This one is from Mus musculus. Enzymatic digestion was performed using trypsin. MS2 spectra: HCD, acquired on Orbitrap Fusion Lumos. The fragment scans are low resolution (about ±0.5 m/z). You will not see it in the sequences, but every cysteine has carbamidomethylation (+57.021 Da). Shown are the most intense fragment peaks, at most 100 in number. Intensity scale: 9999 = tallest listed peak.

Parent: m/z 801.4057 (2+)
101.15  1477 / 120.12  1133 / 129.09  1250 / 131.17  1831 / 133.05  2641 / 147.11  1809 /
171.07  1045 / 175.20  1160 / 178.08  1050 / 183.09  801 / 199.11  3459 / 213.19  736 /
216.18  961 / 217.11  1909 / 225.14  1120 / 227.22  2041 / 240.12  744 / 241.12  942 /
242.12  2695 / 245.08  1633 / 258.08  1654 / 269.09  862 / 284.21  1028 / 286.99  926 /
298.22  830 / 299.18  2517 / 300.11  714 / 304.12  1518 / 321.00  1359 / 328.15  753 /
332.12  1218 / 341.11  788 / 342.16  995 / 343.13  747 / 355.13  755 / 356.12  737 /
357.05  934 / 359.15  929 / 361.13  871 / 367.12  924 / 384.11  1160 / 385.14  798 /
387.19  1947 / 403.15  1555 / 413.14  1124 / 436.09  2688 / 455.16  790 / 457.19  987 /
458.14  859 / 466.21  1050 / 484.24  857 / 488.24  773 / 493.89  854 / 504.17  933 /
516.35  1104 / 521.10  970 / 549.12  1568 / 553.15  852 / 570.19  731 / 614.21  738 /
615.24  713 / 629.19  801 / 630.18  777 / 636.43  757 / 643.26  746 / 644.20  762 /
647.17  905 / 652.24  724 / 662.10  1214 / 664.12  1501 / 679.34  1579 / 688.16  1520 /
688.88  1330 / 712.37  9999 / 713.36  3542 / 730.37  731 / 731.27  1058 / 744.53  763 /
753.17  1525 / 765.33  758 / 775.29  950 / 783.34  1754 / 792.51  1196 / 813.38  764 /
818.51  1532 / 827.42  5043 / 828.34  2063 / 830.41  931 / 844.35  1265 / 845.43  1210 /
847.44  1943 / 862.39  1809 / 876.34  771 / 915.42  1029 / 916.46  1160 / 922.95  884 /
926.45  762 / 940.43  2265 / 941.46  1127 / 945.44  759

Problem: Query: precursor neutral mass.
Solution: Evaluating 2 × (m/z − 1.00728) gives 1600.797 Da.

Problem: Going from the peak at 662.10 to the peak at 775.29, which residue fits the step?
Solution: Subtraction gives 113.19, which matches the residue mass of leucine or isoleucine (L/I) (113.08).

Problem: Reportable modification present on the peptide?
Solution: No, none to report.

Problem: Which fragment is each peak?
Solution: y1 at 175.20, y2 at 304.12, y3 at 403.15, y4 at 516.35, y6 at 712.37, y7 at 827.42, y8 at 940.43, b2 at 227.22, b3 at 387.19, b5 at 662.10, b6 at 775.29, b5-H2O at 644.20, a2 at 199.11, a3 at 359.15, p-H2O²⁺ at 792.51, y6 13C at 713.36, y7 13C at 828.34, y8 13C at 941.46

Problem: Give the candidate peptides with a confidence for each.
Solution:
1) ILCCDIDPVLVER | 99%

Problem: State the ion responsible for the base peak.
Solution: The peak at m/z 712.37 is the ion y6, which here means the last 6 residues (PVLVER), charge 1+.

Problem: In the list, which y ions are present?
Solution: y1, y2, y3, y4, y6, y7 and y8.

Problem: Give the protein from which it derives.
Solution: RNA 5'-monophosphate methyltransferase (Bcdin3d, Q91YP1), residues 107 to 119.

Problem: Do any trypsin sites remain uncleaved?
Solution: Zero.